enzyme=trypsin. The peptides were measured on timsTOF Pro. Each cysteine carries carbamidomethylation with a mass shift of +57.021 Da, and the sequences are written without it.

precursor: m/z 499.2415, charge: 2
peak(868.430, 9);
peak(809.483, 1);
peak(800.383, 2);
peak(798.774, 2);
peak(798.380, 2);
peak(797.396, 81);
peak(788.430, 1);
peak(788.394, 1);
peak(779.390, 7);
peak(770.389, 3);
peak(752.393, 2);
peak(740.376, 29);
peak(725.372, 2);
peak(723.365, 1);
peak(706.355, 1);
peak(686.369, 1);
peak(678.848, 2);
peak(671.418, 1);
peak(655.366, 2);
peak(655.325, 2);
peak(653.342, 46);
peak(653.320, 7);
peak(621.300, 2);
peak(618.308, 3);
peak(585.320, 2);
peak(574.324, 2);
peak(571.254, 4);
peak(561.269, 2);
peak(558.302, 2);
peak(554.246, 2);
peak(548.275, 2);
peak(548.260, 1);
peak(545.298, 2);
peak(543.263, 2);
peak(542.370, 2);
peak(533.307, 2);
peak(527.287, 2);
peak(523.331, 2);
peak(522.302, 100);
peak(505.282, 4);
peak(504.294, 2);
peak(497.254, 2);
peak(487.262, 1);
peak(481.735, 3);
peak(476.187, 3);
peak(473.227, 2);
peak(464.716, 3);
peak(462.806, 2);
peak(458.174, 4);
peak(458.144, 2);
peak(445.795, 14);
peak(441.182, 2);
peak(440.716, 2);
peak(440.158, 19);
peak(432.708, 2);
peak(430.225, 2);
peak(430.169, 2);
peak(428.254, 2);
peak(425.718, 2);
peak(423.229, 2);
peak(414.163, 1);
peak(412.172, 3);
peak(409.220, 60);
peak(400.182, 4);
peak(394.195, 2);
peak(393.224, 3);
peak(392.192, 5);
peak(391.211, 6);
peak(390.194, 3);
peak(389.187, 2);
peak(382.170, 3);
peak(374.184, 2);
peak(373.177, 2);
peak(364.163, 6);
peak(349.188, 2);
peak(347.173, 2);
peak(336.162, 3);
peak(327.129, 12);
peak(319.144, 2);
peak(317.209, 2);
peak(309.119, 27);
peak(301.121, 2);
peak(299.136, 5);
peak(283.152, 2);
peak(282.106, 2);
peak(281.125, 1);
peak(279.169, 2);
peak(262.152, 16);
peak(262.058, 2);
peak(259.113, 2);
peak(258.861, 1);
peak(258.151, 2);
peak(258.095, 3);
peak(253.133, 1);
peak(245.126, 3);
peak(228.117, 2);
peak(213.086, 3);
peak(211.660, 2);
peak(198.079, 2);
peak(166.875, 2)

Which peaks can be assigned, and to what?
ion	m/z
y2	262.152
y3	409.220
y4	522.302
y5	653.342
y6	740.376
y7	797.396
y8	868.430
b5	476.187
y2-NH3	245.126
y3-H2O	391.211
y3-NH3	392.192
y4-H2O	504.294
y4-NH3	505.282
y7-H2O	779.390
y7-H2O^2+	390.194
y8-H2O^2+	425.718
b4-H2O	327.129
b5-H2O	458.174
b6-H2O	571.254
internal GSML	389.187

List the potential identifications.
EAGSMLFSR
Match confidence: very strong, 99%
Other possibilities: nothing close